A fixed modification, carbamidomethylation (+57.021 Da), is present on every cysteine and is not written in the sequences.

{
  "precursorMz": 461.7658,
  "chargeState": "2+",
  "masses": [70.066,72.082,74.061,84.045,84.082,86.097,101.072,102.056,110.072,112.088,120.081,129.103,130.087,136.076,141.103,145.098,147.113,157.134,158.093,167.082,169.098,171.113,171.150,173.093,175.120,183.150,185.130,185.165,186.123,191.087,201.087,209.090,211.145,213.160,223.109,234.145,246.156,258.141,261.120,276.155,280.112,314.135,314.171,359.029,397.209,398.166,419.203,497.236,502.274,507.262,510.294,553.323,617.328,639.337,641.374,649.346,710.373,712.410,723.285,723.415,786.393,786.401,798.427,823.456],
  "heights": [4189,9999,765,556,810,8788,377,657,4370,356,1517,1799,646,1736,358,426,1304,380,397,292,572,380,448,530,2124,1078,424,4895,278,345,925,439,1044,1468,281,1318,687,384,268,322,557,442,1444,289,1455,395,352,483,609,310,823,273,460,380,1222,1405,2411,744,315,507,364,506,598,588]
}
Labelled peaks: 72.082 -> immonium V | 84.045 -> immonium E-H2O | 84.082 -> immonium K-NH3 | 86.097 -> immonium L/I | 102.056 -> immonium E | 129.103 -> y1-H2O | 130.087 -> y1-NH3 | 136.076 -> immonium Y | 147.113 -> y1 | 157.134 -> internal-LA-CO | 173.093 -> internal-AE-CO | 185.130 -> internal-LA | 185.165 -> a2 | 201.087 -> internal-AE | 213.160 -> b2 | 234.145 -> y2 | 314.171 -> internal-LAE | 397.209 -> y3 | 510.294 -> y4 | 639.337 -> y5 | 710.373 -> y6 | 823.456 -> y7
Rank 1: VLAEIYSK (very high, 99%)
Mods: none; Elemental formula: C43H71N9O13; Calculated mass: 921.5171 Da; Error: -0.1 ppm; Explained intensity: 58%; Backbone bonds with an ion: 7 of 7; Source protein: Choline-binding protein (opuBC, A0ABY3Z0R3); Residues: 85-92

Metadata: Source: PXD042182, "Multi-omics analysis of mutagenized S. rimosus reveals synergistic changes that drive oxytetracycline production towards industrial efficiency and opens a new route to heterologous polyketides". Species: Streptomyces rimosus subsp. rimosus. The protein sample was treated with trypsin for digestion. Spectra from Q Exactive HF. Fragment m/z values are singly charged equivalents where a charge could be assigned, and as recorded otherwise.